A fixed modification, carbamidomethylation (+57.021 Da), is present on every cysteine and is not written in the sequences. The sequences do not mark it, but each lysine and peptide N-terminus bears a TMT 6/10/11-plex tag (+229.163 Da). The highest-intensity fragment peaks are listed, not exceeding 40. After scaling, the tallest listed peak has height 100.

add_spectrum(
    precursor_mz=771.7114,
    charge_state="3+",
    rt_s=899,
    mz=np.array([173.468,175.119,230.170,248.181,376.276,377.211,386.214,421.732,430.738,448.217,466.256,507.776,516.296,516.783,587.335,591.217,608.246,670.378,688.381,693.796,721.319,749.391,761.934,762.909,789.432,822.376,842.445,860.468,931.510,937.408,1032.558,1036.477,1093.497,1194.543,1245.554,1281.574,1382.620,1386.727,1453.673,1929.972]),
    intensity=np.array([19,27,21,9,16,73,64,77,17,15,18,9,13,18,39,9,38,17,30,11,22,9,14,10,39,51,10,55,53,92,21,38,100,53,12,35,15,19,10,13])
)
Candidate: TGAGATTAATSTGVDTICASDR (prob. 99%)
Modifications: only the fixed ones
Chemical formula: C89[13C]4H158N27[15N]O38S
Precursor mass error: +0.3 ppm
Share of listed intensity explained: 66%
Cleavages seen: 16 of 21
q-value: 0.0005
Protein match: Pherophorin domain-containing protein (CHLRE_14g612633v5, A0A2K3CXE4)
Position in protein: 10062-10083
Observed mass: 2312.112 Da
Fragment ions: y1 = 175.119, intact tag = 230.170, y4 = 448.217, b4 = 516.296, b5 = 587.335, y5-17 = 591.217, y5 = 608.246, b6-18 = 670.378, b6 = 688.381, y6 = 721.319, b7 = 789.432, y7 = 822.376, b8-18 = 842.445, b8 = 860.468, b9 = 931.510, y8 = 937.408, b10 = 1032.558, y9 = 1036.477, y10 = 1093.497, y11 = 1194.543, y12 = 1281.574, y13 = 1382.620, y14 = 1453.673

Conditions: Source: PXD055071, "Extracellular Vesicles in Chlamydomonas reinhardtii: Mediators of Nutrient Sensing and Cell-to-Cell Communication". Species sampled: Chlamydomonas reinhardtii. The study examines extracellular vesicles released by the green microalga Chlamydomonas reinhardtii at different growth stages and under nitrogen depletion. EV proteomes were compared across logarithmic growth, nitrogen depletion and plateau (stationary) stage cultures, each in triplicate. Experimental condition: material: extracellular vesicles from culture medium. The proteins were cleaved with trypsin. How were the spectra acquired? On Orbitrap Fusion, using HCD.